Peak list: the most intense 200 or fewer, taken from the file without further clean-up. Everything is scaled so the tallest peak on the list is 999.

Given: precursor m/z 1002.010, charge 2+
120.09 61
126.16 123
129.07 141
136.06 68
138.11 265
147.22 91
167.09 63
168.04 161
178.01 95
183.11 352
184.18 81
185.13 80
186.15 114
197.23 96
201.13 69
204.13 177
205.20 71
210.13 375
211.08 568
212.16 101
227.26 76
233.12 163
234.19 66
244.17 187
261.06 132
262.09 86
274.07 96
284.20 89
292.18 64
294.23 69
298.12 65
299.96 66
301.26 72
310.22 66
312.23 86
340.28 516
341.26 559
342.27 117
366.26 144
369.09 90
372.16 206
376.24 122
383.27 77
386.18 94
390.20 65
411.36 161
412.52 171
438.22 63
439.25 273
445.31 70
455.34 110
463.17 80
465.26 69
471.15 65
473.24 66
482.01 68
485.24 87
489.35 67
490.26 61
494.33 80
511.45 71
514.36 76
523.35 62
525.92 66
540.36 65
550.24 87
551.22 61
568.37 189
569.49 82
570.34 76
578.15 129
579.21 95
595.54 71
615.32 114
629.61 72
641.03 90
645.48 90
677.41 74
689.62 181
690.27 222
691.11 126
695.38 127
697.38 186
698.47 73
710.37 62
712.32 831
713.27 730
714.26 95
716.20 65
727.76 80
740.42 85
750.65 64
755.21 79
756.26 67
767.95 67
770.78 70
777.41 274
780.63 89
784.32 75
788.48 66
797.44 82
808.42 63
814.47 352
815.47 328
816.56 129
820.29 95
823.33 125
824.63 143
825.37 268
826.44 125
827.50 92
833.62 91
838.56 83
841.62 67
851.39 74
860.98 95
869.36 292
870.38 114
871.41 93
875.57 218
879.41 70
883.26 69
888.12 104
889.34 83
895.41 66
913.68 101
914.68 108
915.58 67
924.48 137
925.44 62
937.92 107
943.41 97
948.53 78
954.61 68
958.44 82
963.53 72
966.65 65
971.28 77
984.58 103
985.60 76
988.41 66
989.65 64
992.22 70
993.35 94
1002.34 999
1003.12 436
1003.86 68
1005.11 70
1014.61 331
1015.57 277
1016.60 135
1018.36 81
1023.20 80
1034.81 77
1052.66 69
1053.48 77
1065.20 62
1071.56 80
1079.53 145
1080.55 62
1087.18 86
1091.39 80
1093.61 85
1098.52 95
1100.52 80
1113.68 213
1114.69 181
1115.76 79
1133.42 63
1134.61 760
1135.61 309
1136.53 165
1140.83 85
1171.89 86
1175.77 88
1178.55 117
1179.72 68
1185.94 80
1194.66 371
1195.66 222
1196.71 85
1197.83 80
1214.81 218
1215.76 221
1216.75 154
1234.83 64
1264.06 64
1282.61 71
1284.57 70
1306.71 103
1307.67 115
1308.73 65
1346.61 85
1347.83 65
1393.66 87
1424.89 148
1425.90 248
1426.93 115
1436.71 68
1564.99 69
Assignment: PLEVEEGDPIVLPC[Carbamidomethyl]NPPK
Reliability: secure
Modified residues: carbamidomethylation on C14 | Explained intensity: 27% | Bonds covered: 14 of 17 | Source protein: Neural cell adhesion molecule L1-like protein (CHL1, O00533) | Location: 140-157 | Neutral mass: 2002.005 Da | Peptide ends: one end was not made by the enzyme | Order not shown by the fragments: P1-L2, G7-D8, P9-I10
Marked peaks: 712.32 [y6] | 1134.61 [y10] | 211.08 [b2] | 341.26 [y3] | 340.28 [b3] | 183.11 [a2] | 1135.61 [y10 isotope] | 869.36 [b8] | 439.25 [b4] | 825.37 [y7] | 568.37 [b5] | 244.17 [y2] | 697.38 [b6] | 1079.53 [b10] | 129.07 [y1-H2O] | 924.48 [y8] | 826.44 [y7 isotope] | 1178.55 [b11] | 615.32 [y5] | 870.38 [b8 isotope] | 455.34 [y4] | 1306.71 [y12] | 147.22 [y1] | 550.24 [b5-H2O] | 312.23 [a3] | 569.49 [b5 isotope] | 851.39 [b8-H2O] | 698.47 [b6 isotope] | 1179.72 [b11 isotope] | 540.36 [a5] | 438.22 [y4-NH3] | 808.42 [y7-NH3] | 925.44 [y8 isotope] | 1080.55 [b10 isotope]

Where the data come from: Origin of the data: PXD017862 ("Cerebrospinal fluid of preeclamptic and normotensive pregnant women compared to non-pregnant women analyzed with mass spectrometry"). The specimen is from Homo sapiens. Proteolytic enzyme: trypsin. MS instrument: Orbitrap Fusion Lumos | fragmentation: HCD. Fragments were measured at unit resolution, so match them within 0.5 m/z.